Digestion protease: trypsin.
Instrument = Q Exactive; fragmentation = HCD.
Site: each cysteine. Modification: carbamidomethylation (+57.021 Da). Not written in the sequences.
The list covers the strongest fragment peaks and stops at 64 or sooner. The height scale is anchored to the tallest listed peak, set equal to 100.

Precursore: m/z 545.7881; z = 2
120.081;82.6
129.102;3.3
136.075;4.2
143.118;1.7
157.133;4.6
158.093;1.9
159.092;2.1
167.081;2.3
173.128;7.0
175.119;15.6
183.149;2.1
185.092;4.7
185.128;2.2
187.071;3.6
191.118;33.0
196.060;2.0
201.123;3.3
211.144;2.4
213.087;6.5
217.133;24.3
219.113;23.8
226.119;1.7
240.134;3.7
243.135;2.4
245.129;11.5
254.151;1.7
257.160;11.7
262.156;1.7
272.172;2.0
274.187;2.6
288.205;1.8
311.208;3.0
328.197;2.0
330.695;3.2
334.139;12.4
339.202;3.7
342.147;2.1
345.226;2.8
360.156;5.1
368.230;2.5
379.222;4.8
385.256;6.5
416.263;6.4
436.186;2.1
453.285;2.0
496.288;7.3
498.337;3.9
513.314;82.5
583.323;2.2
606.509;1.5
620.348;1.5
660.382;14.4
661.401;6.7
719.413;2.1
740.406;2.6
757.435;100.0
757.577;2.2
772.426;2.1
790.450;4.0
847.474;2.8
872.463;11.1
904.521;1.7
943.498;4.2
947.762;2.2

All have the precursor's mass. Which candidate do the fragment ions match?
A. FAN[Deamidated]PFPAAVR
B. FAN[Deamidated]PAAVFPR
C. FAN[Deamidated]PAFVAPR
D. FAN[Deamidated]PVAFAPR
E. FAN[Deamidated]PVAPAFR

Pick A, FAN[Deamidated]PFPAAVR. Per candidate, the matched b and y ions number 14 for A, 10 for B, 10 for C, 10 for D and 9 for E.

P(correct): 0.99
Fragment matches:
120.081  immonium F
158.093  y1-17
175.119  y1
185.092  internal N[Deamidated]P-28
187.071  internal AN[Deamidated]
191.118  a2
213.087  internal N[Deamidated]P
217.133  internal PF-28
219.113  b2
240.134  internal PAA
245.129  internal PF
257.160  y5^2
274.187  y2
328.197  y3-17
330.695  y6^2
334.139  b3
339.202  internal PAAV
345.226  y3
360.156  internal N[Deamidated]PF
379.222  y7^2
416.263  y4
496.288  y5-17
513.314  y5
583.323  internal PFPAAV
660.382  y6
740.406  y7-17
757.435  y7
872.463  y8
943.498  y9